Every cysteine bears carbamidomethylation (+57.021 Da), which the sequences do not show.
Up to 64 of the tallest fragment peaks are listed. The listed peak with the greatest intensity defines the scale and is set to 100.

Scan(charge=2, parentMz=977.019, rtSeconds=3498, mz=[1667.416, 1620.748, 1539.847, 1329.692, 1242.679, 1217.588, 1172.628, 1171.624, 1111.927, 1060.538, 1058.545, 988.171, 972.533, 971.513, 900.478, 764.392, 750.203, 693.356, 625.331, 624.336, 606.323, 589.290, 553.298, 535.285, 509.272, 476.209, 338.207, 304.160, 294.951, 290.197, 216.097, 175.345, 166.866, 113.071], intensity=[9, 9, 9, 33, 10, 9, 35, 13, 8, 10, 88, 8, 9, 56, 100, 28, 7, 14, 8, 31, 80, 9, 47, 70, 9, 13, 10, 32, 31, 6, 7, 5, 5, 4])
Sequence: (pyro)-QLINTASALSAPTLLGDER
Est. probability: 99%
Formula: C84H141N23O30; Calculated mass: 1952.0215 Da; Cleavages seen: 11 of 18; Protein's organism: Homo sapiens
Annotation:
  216.097 int(NT)
  304.160 y2
  338.207 b3
  476.209 y4
  535.285 b5-18
  553.298 b5
  589.290 y5
  606.323 b6-18
  624.336 b6
  693.356 b7-18
  764.392 b8-18
  900.478 y8
  971.513 y9
  1058.545 y10
  1171.624 y11
  1242.679 y12
  1329.692 y13

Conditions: The biological source of the sample is Homo sapiens. Frag. method: HCD.